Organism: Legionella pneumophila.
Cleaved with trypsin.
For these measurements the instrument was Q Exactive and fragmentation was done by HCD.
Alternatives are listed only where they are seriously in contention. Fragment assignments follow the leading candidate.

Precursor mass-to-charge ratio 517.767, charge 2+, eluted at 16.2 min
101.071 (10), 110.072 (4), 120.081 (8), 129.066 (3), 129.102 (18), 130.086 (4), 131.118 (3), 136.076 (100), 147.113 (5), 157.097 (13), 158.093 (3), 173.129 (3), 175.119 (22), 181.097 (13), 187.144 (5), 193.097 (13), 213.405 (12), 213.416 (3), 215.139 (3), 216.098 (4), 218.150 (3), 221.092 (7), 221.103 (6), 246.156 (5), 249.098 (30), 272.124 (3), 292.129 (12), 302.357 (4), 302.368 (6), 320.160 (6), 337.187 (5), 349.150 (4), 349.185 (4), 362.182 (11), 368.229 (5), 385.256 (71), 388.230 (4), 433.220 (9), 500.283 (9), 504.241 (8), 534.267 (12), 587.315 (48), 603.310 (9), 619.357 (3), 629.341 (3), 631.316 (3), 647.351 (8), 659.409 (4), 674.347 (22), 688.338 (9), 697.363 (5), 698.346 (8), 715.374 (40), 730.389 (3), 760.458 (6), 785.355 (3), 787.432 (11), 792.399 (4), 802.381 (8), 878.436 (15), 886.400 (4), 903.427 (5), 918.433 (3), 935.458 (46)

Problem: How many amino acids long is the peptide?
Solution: 9 residues in total.

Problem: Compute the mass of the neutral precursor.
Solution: Neutral mass: 1033.519 Da; formula: (m/z − 1.00728) × 2.

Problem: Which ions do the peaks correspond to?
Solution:
175.119  y_1
385.256  y_3
500.283  y_4
587.315  y_5
715.374  y_6
878.436  y_7
935.458  y_8
157.097  b_2
320.160  b_3
158.093  y_1-NH3
368.229  y_3-NH3
697.363  y_6-H2O
698.346  y_6-NH3
349.185  y_6-H2O 2+
918.433  y_8-NH3
129.102  a_2
193.097  GY-CO internal
216.098  QS internal
221.092  GY internal
292.129  YQ internal
349.150  GYQ internal
101.071  Q immonium
136.076  Y immonium

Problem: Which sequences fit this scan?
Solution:
#1 VGYQSN[Deamidated]PIR (very strong, 99%)

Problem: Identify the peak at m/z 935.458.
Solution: The peak at m/z 935.458 belongs to y_8, i.e. the last 8 residues (GYQSNPIR), charge 1+.

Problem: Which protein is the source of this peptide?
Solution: Opacity protein-like surface antigen (JBJ86_09400, A0A378K2V1), residues 64 to 72 (not unique: other genes encoding it, 2).